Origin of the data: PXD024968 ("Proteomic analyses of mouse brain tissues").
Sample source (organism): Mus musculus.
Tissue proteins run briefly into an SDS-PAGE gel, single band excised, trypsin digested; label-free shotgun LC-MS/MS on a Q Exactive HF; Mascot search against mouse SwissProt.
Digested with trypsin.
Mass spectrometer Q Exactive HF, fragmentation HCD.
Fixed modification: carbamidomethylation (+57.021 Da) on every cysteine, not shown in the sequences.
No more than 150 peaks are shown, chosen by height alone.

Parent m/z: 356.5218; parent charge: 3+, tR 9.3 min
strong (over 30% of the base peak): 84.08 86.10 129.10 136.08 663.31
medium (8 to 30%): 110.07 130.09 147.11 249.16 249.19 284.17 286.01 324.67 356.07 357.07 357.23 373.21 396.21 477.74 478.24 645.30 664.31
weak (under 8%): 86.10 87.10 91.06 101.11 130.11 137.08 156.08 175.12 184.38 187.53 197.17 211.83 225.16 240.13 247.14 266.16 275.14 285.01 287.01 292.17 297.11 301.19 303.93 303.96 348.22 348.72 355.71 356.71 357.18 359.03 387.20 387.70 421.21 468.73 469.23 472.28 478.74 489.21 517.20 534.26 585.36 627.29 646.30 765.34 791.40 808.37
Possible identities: {"LYKESYHK": 0.99}
Chemical formula: C50H74N12O14
Theoretical neutral mass: 1066.5447 Da
Bond coverage: 6 of 7
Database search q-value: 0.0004
Source protein: Nebulin (Neb, A0A571BF58)
Peak identities:
* 84.08 = immonium K-NH3
* 86.10 = immonium L/I
* 87.10 = immonium L/I iso1
* 101.11 = immonium K
* 110.07 = immonium H
* 129.10 = y1-H2O
* 130.09 = y1-NH3
* 130.11 = y1-H2O iso1
* 136.08 = immonium Y
* 137.08 = immonium Y iso1
* 147.11 = y1
* 249.16 = a2
* 266.16 = y2-H2O
* 284.17 = y2
* 292.17 = internal YK
* 387.20 = y6-H2O++
* 387.70 = y6-H2O++ iso1
* 396.21 = y6++
* 421.21 = internal YKE
* 468.73 = y7-H2O++
* 469.23 = y7-NH3++
* 477.74 = y7++
* 478.24 = y7++ iso1
* 478.74 = y7++ iso2
* 517.20 = internal ESYH
* 534.26 = y4
* 645.30 = y5-H2O
* 646.30 = y5-H2O iso1
* 663.31 = y5
* 664.31 = y5 iso1
* 791.40 = y6